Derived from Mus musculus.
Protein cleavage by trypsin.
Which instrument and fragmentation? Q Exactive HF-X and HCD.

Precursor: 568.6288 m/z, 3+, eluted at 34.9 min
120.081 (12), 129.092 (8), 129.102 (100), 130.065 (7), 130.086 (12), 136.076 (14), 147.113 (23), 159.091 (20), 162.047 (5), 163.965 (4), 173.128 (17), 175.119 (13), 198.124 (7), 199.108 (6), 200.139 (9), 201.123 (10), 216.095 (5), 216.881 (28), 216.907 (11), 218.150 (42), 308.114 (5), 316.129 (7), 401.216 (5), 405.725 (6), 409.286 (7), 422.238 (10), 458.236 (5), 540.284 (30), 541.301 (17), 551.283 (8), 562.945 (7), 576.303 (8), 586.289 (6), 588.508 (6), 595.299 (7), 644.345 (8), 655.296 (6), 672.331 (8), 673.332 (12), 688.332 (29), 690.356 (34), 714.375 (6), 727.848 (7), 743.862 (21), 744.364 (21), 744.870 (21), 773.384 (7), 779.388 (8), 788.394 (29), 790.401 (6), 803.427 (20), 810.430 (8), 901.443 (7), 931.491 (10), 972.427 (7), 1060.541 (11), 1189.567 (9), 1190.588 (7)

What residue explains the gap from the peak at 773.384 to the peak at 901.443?
They sit 128.059 apart, and that matches glutamine (Q) (residue mass 128.059).

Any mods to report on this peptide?
No, nothing to report.

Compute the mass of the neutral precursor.
In daltons, 1702.865, from (m/z − 1.00728) × 3.

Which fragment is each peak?
147.113 y1 +K; 218.150 y2 +A; 576.303 y5 +SRD; 690.356 y6 +N; 803.427 y7 +I; 931.491 y8 +Q; 1060.541 y9 +E; 1189.567 y10 +E; 595.299 y10++; 688.332 y11++ +W; 744.870 y12++ +I; 788.394 y13++ +S; 644.345 b5; 773.384 b6 +E; 901.443 b7 +Q; 743.862 b12++; 779.388 b13++ +A; 129.102 y1-H2O; 130.086 y1-NH3; 200.139 y2-H2O; 201.123 y2-NH3; 672.331 y6-H2O; 673.332 y6-NH3; 586.289 y10-H2O++; 198.124 b2-H2O; 199.108 b2-NH3; 562.945 prec-NH3+++; 316.129 WE internal; 159.091 Imm-W; 744.364 b12++ isotope

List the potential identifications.
KSIWEEQINSRDAK (prob. 99%)

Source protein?
DnaJ homolog subfamily C member 10 (Dnajc10, Q9DC23), residues 756 to 769.

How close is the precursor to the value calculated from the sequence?
By calculation the m/z is 568.6286, which means an error of +0.4 ppm.